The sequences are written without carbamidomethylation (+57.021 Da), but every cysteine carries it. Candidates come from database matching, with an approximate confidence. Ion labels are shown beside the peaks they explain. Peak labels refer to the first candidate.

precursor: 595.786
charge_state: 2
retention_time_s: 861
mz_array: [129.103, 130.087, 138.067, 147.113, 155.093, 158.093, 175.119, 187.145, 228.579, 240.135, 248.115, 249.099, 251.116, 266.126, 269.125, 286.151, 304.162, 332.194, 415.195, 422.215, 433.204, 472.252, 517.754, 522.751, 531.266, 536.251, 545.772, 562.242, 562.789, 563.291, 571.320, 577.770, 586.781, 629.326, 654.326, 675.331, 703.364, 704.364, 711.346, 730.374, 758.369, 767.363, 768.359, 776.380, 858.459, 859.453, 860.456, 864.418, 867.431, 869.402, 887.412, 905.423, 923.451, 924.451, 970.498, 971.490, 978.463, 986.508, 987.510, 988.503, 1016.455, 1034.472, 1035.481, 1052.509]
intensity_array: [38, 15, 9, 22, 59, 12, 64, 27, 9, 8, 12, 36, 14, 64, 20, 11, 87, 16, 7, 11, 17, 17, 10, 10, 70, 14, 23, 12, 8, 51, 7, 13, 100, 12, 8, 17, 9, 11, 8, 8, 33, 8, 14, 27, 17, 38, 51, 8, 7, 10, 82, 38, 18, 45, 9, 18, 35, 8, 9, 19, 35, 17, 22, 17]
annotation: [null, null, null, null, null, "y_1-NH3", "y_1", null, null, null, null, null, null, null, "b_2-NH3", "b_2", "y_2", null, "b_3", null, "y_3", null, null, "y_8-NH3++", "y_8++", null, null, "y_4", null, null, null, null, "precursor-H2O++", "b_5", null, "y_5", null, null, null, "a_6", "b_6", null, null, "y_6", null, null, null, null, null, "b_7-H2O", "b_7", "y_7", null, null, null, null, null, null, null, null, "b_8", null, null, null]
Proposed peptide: ERETLEEER
Estimated probability: 99%
Next best: nothing close
Mods: none
Calculated monoisotopic mass: 1189.5575 Da
Organism: Homo sapiens

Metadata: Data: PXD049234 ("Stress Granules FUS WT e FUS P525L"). The sample originates from Homo sapiens. Experimental condition: material: stress granule immunoprecipitate; genotype: FUS P525L; treatment: anti-GFP pull-down (GFP-G3BP1); stress: sodium arsenite 0.5 mM. Peptides were generated by digestion with trypsin. MS2 spectra: HCD, acquired on Orbitrap Exploris 480.